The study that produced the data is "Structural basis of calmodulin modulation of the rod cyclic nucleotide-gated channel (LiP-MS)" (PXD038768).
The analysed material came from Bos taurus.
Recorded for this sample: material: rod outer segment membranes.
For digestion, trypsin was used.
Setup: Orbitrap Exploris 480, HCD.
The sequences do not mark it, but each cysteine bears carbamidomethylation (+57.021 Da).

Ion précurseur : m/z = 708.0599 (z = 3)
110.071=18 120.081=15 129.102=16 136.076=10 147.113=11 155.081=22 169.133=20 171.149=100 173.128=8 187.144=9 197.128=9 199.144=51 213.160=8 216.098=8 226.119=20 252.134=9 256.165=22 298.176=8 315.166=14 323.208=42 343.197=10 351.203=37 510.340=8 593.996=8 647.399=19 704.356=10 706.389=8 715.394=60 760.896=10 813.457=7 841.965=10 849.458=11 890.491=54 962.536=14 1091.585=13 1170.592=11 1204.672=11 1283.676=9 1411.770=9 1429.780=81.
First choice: VVGSPGPVPQLELSDHHLLK - 99%
Share of listed intensity explained: 80%; Protein: Neural cell adhesion molecule L1 (L1CAM, A0A3Q1MLS9); Position in protein: 746-765; Taxon: Bos taurus; Neutral mass: 2121.158 Da
Fragment ions: 110.071 (immonium H); 129.102 (y1-H2O); 147.113 (y1); 155.081 (int(PG)); 169.133 (int(PV-CO)); 171.149 (a2); 187.144 (y3++); 197.128 (int(PV)); 199.144 (b2); 226.119 (int(PQ)); 252.134 (int(PGP)); 256.165 (b3); 343.197 (b4); 351.203 (int(PGPV)); 510.340 (y4); 647.399 (y5); 706.389 (y12-H2O++); 715.394 (y12++); 813.457 (y14++); 841.965 (y15++); 849.458 (y7); 890.491 (y16++); 962.536 (y8); 1091.585 (y9); 1204.672 (y10); 1411.770 (y12-H2O); 1429.780 (y12)